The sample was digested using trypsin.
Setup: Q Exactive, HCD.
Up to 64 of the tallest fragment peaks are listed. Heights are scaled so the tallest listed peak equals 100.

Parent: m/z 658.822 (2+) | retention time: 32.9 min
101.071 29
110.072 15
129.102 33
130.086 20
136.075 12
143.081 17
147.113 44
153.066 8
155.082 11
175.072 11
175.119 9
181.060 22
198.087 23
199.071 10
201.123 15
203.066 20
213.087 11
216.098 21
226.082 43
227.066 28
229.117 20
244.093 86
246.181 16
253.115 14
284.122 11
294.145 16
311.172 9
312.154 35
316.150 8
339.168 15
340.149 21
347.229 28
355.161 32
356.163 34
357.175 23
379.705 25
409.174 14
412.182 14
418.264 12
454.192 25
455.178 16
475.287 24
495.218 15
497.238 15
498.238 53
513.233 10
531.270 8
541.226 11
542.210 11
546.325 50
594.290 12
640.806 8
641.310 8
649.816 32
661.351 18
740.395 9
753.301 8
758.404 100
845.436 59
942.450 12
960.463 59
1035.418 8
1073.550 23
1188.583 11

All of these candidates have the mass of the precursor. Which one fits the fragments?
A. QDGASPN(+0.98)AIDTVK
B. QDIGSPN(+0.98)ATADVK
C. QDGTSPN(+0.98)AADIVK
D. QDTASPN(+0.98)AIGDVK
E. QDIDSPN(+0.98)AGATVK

E, peptide QDIDSPN(+0.98)AGATVK.

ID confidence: confident, 99%
Interpreted peaks: {"a1+": 101.071, "y1-H2O+": 129.102, "y1-NH3+": 130.086, "y1+": 147.113, "int. DS-CO": 175.072, "int. TV": 201.123, "int. DS": 203.066, "int. PN(+0.98)": 213.087, "a2+": 216.098, "b2-H2O+": 226.082, "b2-NH3+": 227.066, "int. DI": 229.117, "b2+": 244.093, "y2+": 246.181, "int. PN(+0.98)A": 284.122, "int. IDS": 316.150, "b3-H2O+": 339.168, "b3-NH3+": 340.149, "y3+": 347.229, "b3+": 357.175, "y8++": 379.705, "int. PN(+0.98)AGA": 412.182, "y4+": 418.264, "b4-H2O+": 454.192, "b4-NH3+": 455.178, "y5+": 475.287, "int. PN(+0.98)AGAT": 513.233, "b5-H2O+": 541.226, "b5-NH3+": 542.210, "y6+": 546.325, "parent-H2O++": 649.816, "y7+": 661.351, "y8-H2O+": 740.395, "b7-H2O+": 753.301, "y8+": 758.404, "y9+": 845.436, "y10-H2O+": 942.450, "y10+": 960.463, "y11+": 1073.550, "y12+": 1188.583}